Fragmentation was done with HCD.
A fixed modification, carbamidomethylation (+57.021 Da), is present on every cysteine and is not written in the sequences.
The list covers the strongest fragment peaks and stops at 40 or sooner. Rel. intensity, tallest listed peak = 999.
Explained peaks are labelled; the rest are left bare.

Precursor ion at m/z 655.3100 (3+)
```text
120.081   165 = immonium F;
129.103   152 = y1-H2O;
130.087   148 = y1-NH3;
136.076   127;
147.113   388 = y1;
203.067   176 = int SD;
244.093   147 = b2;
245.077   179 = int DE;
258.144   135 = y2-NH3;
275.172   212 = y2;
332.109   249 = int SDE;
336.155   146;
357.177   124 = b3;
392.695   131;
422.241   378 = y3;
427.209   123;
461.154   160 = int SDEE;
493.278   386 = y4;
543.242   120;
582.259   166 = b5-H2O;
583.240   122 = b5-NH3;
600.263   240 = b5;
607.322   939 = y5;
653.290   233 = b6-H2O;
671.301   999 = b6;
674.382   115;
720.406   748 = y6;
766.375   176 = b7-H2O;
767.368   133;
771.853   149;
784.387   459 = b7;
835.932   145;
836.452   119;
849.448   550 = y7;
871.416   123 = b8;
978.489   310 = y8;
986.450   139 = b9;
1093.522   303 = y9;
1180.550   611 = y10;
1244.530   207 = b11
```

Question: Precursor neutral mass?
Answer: The neutral mass is 1962.908 Da, from (m/z − 1.00728) × 3.

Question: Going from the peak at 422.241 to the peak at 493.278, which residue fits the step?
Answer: Peak-to-peak difference 71.037; matches alanine (A), residue mass 71.037.

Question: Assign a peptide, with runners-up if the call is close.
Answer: QDLDQALSDEELNAFQK
How sure: 0.90
Not ruled out: -